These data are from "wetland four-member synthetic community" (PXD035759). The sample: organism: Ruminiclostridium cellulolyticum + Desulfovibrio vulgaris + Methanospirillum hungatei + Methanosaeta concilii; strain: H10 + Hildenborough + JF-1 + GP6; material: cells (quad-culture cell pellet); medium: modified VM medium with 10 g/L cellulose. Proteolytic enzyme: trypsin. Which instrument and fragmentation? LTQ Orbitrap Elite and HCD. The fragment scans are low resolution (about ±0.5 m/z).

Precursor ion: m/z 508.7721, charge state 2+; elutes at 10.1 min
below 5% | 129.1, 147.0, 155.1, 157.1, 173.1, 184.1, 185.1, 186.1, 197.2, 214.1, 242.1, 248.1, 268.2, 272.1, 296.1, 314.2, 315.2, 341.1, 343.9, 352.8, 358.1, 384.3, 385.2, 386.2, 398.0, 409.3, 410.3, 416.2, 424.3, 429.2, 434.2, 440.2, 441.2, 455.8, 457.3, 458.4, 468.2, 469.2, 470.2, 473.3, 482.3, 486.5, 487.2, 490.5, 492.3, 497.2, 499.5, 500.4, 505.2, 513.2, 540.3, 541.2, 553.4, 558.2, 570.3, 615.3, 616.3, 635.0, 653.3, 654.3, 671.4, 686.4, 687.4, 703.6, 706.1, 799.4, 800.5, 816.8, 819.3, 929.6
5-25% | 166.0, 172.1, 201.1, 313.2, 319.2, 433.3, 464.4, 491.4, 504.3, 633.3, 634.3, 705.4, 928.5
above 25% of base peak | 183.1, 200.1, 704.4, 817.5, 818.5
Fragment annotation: 147.0 y1+; 248.1 y2+; 319.2 y3+; 433.3 y4+; 504.3 y5+; 633.3 y6+; 704.4 y7+; 817.5 y8+; 409.3 y8++; 200.1 b2+; 313.2 b3+; 384.3 b4+; 416.2 y4-NH3+; 487.2 y5-NH3+; 615.3 y6-H2O+; 686.4 y7-H2O+; 799.4 y8-H2O+; 800.5 y8-NH3+; 928.5 y9-NH3+; 464.4 y9-H2O++; 183.1 b2-NH3+; 296.1 b3-NH3+; 172.1 a2+; 434.2 y4+ isotope; 505.2 y5+ isotope; 634.3 y6+ isotope; 705.4 y7+ isotope; 818.5 y8+ isotope; 929.6 y9-NH3+ isotope
Match: AQIAEANATK, probability 99%
PTMs: none
Elemental formula: C42H73N13O16
Calculated monoisotopic mass: 1015.5298 Da
Mass error: -0.2 ppm
Bond coverage: 8 of 9
Precursor neutral mass: 1015.530 Da